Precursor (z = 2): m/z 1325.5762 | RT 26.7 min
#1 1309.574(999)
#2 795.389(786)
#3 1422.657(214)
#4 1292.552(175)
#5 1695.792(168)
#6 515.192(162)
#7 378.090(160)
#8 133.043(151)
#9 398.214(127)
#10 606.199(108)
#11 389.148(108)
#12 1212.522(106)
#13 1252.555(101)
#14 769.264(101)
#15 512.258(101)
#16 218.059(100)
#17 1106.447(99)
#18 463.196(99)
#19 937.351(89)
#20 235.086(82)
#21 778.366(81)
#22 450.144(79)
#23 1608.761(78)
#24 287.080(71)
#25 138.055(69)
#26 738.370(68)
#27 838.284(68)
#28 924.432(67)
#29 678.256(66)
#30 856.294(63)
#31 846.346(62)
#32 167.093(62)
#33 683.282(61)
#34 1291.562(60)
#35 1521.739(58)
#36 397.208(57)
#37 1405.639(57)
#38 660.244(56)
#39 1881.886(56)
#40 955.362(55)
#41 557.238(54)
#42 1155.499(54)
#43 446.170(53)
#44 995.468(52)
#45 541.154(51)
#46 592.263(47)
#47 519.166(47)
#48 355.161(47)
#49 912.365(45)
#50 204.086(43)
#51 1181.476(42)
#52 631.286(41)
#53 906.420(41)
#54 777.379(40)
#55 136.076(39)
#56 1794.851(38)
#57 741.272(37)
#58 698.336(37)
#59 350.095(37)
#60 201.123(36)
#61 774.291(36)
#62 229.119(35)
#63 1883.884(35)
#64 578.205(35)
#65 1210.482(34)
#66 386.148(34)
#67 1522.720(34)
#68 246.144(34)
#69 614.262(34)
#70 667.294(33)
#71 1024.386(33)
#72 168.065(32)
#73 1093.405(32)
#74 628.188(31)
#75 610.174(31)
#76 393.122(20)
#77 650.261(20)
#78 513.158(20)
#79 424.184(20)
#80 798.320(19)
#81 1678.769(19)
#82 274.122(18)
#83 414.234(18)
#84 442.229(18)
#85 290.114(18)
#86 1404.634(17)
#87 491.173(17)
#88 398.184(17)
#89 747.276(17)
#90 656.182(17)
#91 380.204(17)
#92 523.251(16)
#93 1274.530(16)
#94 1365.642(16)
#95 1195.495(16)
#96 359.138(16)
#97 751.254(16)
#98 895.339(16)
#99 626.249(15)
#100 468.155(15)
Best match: DLC(cam)GC(cam)YSVSSVLPGC(cam)AEPWNH(cam)GK 75%; or something unlisted 25%
Peaks accounted for: {"y3 +H(cam)GK": 398.21, "y4 +N": 512.26, "y5 +W": 698.34, "y6 +P": 795.39, "y7 +E": 924.43, "y8 +A": 995.47, "y9 +C(cam)": 1155.50, "y10 +G": 1212.52, "y11 +P": 1309.57, "y12 +L": 1422.66, "y13 +V": 1521.74, "y14 +S": 1608.76, "y15 +S": 1695.79, "y16 +V": 1794.85, "y17 +S": 1881.89, "b2 +DL": 229.12, "b3 +C(cam)": 389.15, "b4 +G": 446.17, "b5 +C(cam)": 606.20, "b6 +Y": 769.26, "b7 +S": 856.29, "b8 +V": 955.36, "y3-H2O": 380.20, "y6-NH3": 778.37, "y7-H2O": 906.42, "y10-NH3": 1195.50, "y11-H2O": 1291.56, "y11-NH3": 1292.55, "y12-H2O": 1404.63, "y12-NH3": 1405.64, "y15-NH3": 1678.77, "b6-H2O": 751.25, "b7-H2O": 838.28, "b8-H2O": 937.35, "b9-H2O": 1024.39, "b11-H2O": 1210.48, "a2": 201.12, "a5": 578.21, "a6": 741.27, "int(C(cam)G)": 218.06, "int(LC(cam))": 274.12, "int(C(cam)GC(cam))": 378.09, "int(PGC(cam)A)": 386.15, "int(PWN)": 398.18, "int(GC(cam)YS)": 468.16, "int(LC(cam)GC(cam))": 491.17, "int(PGC(cam)AE)": 515.19, "int(C(cam)GC(cam)Y)": 541.15, "int(PWNH(cam))": 592.26, "immonium C(cam)": 133.04, "immonium Y": 136.08}

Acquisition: Sample: Homo sapiens. Conditions of this sample: material: sputum. The digesting enzyme was trypsin. Acquired on Q Exactive HF.